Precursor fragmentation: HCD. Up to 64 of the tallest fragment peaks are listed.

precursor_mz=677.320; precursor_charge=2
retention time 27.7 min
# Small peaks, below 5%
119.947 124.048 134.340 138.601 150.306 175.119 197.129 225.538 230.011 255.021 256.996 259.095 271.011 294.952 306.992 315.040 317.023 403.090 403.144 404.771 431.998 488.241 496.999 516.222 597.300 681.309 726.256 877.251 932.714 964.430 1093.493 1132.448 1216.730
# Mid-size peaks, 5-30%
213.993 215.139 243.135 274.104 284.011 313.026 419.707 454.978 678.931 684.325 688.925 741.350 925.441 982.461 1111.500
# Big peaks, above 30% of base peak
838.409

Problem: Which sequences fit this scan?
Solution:
#1 LEEGSPGSGTYTR (0.99)

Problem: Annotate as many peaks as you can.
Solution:
| m/z | ion |
|---|---|
| 175.119 | y1 |
| 597.300 | y5 |
| 684.325 | y6 |
| 741.350 | y7 |
| 838.409 | y8 |
| 419.707 | y8++ |
| 925.441 | y9 |
| 982.461 | y10 |
| 1111.500 | y11 |
| 243.135 | b2 |
| 1093.493 | y11-H2O |
| 215.139 | a2 |
| 259.095 | int(EE) |
| 274.104 | int(EGS) |
| 403.144 | int(EEGS) |

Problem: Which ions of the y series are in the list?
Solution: y1, y5, y6, y7, y8, y9, y10 and y11.

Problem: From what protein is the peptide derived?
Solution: Exosome complex component CSL4 (EXOSC1, Q9Y3B2), residues 17 to 29.